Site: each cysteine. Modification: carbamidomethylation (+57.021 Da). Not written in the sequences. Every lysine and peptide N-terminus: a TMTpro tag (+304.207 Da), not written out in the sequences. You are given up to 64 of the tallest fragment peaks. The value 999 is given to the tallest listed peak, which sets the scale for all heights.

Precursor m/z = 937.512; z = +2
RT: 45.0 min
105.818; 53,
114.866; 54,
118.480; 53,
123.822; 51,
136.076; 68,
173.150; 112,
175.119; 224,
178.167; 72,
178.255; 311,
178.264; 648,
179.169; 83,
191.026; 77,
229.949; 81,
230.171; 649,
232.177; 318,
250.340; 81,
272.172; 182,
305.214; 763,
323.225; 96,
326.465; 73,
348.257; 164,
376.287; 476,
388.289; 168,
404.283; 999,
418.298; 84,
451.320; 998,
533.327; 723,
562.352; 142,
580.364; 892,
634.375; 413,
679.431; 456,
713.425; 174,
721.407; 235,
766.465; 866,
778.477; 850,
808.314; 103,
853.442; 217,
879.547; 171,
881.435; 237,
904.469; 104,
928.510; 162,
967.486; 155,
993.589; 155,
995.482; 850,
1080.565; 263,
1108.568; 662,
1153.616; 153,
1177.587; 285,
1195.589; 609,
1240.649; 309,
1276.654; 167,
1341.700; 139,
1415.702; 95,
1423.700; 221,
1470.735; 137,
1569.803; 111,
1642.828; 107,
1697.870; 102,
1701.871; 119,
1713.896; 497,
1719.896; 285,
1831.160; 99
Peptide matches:
1) VETSCNLSVEK | 0.99
Mods: only the fixed ones; Chemical formula: C67[13C]14H138N16[15N]4O27S; Calculated monoisotopic mass: 1873.0112 Da; Intensity explained: 65%; Bonds covered: 10 of 10; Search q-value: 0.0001; Protein: Titin (Ttn, A2ASS6)
Peak annotations: 404.28 b1; 451.32 y1; 580.36 y2; 766.47 y4; 995.48 b6; 305.21 whole tag; 533.33 b2; 1108.57 b7; 1195.59 b8; 376.29 a1; 679.43 y3; 634.38 b3; 1240.65 y8; 1177.59 b8-18; 1080.57 a7; 881.44 b5; 721.41 b4; 1423.70 b10; 853.44 a5; 879.55 y5; 1276.65 b9-18; 928.51 p-18^2; 993.59 y6; 967.49 a6; 1153.62 y7; 562.35 y2-18; 1341.70 y9; 1470.74 y10

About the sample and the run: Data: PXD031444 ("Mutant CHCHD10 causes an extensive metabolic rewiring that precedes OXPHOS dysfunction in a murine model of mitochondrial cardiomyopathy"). Derived from Mus musculus. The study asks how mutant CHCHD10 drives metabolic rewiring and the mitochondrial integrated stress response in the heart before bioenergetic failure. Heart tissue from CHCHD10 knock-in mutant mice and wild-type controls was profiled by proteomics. Conditions of this sample: material: heart. The proteins underwent trypsin digestion. MS2 spectra: HCD, acquired on Orbitrap Fusion Lumos.